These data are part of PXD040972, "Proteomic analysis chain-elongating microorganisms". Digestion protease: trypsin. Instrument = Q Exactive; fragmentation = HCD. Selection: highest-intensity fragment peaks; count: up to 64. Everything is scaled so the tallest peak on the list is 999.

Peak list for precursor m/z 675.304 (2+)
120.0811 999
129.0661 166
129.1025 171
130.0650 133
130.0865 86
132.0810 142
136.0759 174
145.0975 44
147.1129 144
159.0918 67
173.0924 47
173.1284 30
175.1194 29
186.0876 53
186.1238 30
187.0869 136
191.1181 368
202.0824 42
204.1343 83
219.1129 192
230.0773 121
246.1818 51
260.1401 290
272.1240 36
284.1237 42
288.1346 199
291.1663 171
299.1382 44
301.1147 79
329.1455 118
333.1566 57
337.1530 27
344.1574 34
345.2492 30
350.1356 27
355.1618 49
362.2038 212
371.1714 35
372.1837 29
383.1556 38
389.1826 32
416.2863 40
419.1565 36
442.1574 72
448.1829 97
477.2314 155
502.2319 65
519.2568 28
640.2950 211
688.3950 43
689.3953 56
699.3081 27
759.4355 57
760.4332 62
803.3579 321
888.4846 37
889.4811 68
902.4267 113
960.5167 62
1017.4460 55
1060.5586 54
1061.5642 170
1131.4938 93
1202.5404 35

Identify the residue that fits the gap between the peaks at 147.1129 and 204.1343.
The gap comes to 57.0214. The residue that fits is glycine (G), residue mass 57.0215.

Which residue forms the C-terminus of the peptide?
The residue is lysine (K).

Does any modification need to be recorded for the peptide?
No modifications to list.

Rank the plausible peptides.
  FANDVYYDASGK [very high]

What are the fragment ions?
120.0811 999 imm(F)
129.0661 166 unknown
129.1025 171 y1-H2O
130.0650 133 unknown
130.0865 86 y1-NH3
132.0810 142 unknown
136.0759 174 imm(Y)
145.0975 44 unknown
147.1129 144 y1
159.0918 67 unknown
173.0924 47 unknown
173.1284 30 unknown
175.1194 29 unknown
186.0876 53 internal-AN
186.1238 30 y2-H2O
187.0869 136 unknown
191.1181 368 a2
202.0824 42 internal-ND-CO
204.1343 83 y2
219.1129 192 b2
230.0773 121 internal-ND
246.1818 51 unknown
260.1401 290 unknown
272.1240 36 unknown
284.1237 42 unknown
288.1346 199 unknown
291.1663 171 y3
299.1382 44 unknown
301.1147 79 internal-AND
329.1455 118 internal-NDV
333.1566 57 b3
337.1530 27 unknown
344.1574 34 unknown
345.2492 30 unknown
350.1356 27 internal-YDA
355.1618 49 unknown
362.2038 212 y4
371.1714 35 unknown
372.1837 29 unknown
383.1556 38 unknown
389.1826 32 unknown
416.2863 40 unknown
419.1565 36 unknown
442.1574 72 unknown
448.1829 97 b4
477.2314 155 y5
502.2319 65 unknown
519.2568 28 unknown
640.2950 211 y6
688.3950 43 unknown
689.3953 56 unknown
699.3081 27 unknown
759.4355 57 unknown
760.4332 62 unknown
803.3579 321 y7
888.4846 37 unknown
889.4811 68 unknown
902.4267 113 y8
960.5167 62 unknown
1017.4460 55 y9
1060.5586 54 unknown
1061.5642 170 unknown
1131.4938 93 y10
1202.5404 35 y11
Probably co-isolated: TWTAEAGTNAVVK, charge 2, m/z 674.35; its peaks: y2 at 246.1818; b2 at 288.1346; y3 at 345.2492; b3 at 389.1826; y4 at 416.2863; y7 at 688.3950; y8 at 759.4355; y9 at 888.4846; y11 at 1060.5586